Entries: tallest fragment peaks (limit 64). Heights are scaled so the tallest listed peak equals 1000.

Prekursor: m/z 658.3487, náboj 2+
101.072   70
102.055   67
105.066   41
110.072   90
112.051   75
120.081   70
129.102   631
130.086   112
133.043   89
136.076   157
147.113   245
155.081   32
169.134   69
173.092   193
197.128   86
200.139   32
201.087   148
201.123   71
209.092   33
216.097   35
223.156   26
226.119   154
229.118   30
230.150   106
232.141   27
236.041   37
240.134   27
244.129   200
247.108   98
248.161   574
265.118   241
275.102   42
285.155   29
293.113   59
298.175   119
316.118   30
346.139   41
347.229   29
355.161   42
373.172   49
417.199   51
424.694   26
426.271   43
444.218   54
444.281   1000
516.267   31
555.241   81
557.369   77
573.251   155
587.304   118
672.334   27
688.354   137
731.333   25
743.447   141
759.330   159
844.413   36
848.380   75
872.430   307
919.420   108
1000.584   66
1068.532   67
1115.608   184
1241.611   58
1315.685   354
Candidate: AEDKEWIPVTK - high
Modifications: none
Formula: C60H94N14O19
Calculated monoisotopic mass: 1314.6820 Da
Mass error: +0.7 ppm
Share of listed intensity explained: 67%
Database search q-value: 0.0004
Order not fixed by the main ion series: A1-E2, K4-E5
Matched peaks:
147.113: y1
248.161: y2
347.229: y3
444.281: y4
557.369: y5
743.447: y6
1000.584: y8
1115.608: y9
201.087: b2
316.118: b3
573.251: b5
759.330: b6
1068.532: b9
129.102: y1-H2O
130.086: y1-NH3
230.150: y2-H2O
426.271: y4-H2O
555.241: b5-H2O
173.092: a2
731.333: a6
1315.685: precursor
169.134: int(PV-CO)
197.128: int(PV)
201.123: int(VT)
244.129: int(DK)
298.175: int(PVT)
355.161: int(EDK-H2O)
373.172: int(EDK)
102.055: imm. E

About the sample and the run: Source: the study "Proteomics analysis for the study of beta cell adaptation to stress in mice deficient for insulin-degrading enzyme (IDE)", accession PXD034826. Species of origin: Mus musculus. The sample: strain: NOD; material: pancreatic islets. The proteins were cleaved with trypsin. Acquisition was done on timsTOF. Processing: isotope clusters collapsed and converted to charge 1; other peaks left as measured.